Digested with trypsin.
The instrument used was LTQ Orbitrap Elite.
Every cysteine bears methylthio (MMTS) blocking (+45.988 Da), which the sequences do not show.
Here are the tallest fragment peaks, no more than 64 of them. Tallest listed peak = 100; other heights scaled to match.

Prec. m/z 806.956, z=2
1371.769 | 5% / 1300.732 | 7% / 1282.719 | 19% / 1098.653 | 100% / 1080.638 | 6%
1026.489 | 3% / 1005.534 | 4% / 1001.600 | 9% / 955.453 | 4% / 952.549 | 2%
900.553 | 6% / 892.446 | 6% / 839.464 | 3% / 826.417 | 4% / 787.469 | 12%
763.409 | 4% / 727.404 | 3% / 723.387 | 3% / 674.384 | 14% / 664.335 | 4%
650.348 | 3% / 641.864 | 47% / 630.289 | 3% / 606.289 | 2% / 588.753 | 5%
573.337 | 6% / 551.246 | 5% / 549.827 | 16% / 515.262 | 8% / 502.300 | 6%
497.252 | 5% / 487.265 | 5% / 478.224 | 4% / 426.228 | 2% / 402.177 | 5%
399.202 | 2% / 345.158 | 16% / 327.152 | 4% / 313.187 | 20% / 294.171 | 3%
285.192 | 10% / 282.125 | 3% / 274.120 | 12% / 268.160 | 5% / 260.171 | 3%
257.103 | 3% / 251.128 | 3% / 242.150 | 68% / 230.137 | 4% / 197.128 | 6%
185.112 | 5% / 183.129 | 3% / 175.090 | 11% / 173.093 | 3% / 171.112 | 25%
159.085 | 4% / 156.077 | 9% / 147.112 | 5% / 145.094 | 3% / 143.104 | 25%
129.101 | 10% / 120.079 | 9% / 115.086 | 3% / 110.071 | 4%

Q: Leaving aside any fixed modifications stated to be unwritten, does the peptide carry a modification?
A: Yes, the peptide carries oxidation on W5.

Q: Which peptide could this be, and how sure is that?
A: GIAAW(ox)PTLLTANQLK
How sure: 0.90

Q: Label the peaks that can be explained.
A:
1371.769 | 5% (y12) / 1300.732 | 7% (y11) / 1282.719 | 19% (y11-H2O) / 1098.653 | 100% (y10) / 1080.638 | 6% (y10-H2O)
1026.489 | 3% (unassigned) / 1005.534 | 4% (unassigned) / 1001.600 | 9% (y9) / 955.453 | 4% (unassigned) / 952.549 | 2% (unassigned)
900.553 | 6% (y8) / 892.446 | 6% (unassigned) / 839.464 | 3% (unassigned) / 826.417 | 4% (unassigned) / 787.469 | 12% (y7)
763.409 | 4% (unassigned) / 727.404 | 3% (unassigned) / 723.387 | 3% (unassigned) / 674.384 | 14% (y6) / 664.335 | 4% (unassigned)
650.348 | 3% (unassigned) / 641.864 | 47% (y11-H2O 2+) / 630.289 | 3% (unassigned) / 606.289 | 2% (unassigned) / 588.753 | 5% (unassigned)
573.337 | 6% (y5) / 551.246 | 5% (unassigned) / 549.827 | 16% (y10 2+) / 515.262 | 8% (b5) / 502.300 | 6% (y4)
497.252 | 5% (b5-H2O) / 487.265 | 5% (a5) / 478.224 | 4% (unassigned) / 426.228 | 2% (unassigned) / 402.177 | 5% (unassigned)
399.202 | 2% (unassigned) / 345.158 | 16% (internal-AAW(ox)) / 327.152 | 4% (unassigned) / 313.187 | 20% (b4) / 294.171 | 3% (unassigned)
285.192 | 10% (a4) / 282.125 | 3% (unassigned) / 274.120 | 12% (internal-AW(ox)) / 268.160 | 5% (unassigned) / 260.171 | 3% (unassigned)
257.103 | 3% (unassigned) / 251.128 | 3% (unassigned) / 242.150 | 68% (b3) / 230.137 | 4% (unassigned) / 197.128 | 6% (unassigned)
185.112 | 5% (unassigned) / 183.129 | 3% (unassigned) / 175.090 | 11% (unassigned) / 173.093 | 3% (internal-TA) / 171.112 | 25% (b2)
159.085 | 4% (unassigned) / 156.077 | 9% (unassigned) / 147.112 | 5% (y1) / 145.094 | 3% (unassigned) / 143.104 | 25% (unassigned)
129.101 | 10% (y1-H2O) / 120.079 | 9% (unassigned) / 115.086 | 3% (unassigned) / 110.071 | 4% (unassigned)

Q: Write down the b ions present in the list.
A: b2, b3, b4 and b5.

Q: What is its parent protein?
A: SCP domain-containing protein (HPBE_LOCUS4590, A0A3P8APZ8), residues 106 to 120.